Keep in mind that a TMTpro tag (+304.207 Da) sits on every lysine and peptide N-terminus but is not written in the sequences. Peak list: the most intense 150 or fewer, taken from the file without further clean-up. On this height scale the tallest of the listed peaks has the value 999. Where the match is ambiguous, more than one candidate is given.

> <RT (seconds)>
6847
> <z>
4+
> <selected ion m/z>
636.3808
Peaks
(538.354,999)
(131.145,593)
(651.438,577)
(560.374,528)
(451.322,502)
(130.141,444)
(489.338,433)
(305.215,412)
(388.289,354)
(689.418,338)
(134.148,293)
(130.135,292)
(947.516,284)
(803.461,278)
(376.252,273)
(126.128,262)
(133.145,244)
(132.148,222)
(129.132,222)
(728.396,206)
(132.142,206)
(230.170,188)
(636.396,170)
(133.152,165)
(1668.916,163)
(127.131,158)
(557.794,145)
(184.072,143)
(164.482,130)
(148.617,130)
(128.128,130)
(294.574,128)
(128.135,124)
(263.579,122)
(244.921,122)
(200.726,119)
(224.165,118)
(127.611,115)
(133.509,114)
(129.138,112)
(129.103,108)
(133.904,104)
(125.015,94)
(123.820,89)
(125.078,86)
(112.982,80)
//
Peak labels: 538.354 [y2] | 131.145 [reporter ion] | 651.438 [y3] | 560.374 [b3] | 451.322 [y1] | 130.141 [reporter ion] | 489.338 [b2] | 305.215 [intact tag] | 689.418 [b4] | 134.148 [reporter ion] | 130.135 [reporter ion] | 947.516 [b7] | 803.461 [b5] | 376.252 [b1] | 126.128 [reporter ion] | 133.145 [reporter ion] | 132.148 [reporter ion] | 129.132 [reporter ion] | 132.142 [reporter ion] | 133.152 [reporter ion] | 127.131 [reporter ion] | 128.128 [reporter ion] | 128.135 [reporter ion] | 129.138 [reporter ion]
Peptide: ALAENSGVKANEVISK [0.99]
Formula: C93[13C]21H195N23[15N]6O34; Calculated mass: 2541.4948 Da; Backbone bonds with an ion: 9 of 15; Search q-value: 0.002; Measured neutral mass: 2541.494 Da; Order not fixed by the main ion series: S6-G7, V8-V13

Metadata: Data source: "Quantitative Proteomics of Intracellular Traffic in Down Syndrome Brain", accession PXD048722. Organism: Mus musculus. Experimental condition: strain: Ts65Dn x B6C3F1 offspring; material: cerebral cortex synaptic fraction; extract: Triton-insoluble synaptic fraction. Peptides were produced with trypsin as the protease. Measured on Orbitrap Fusion.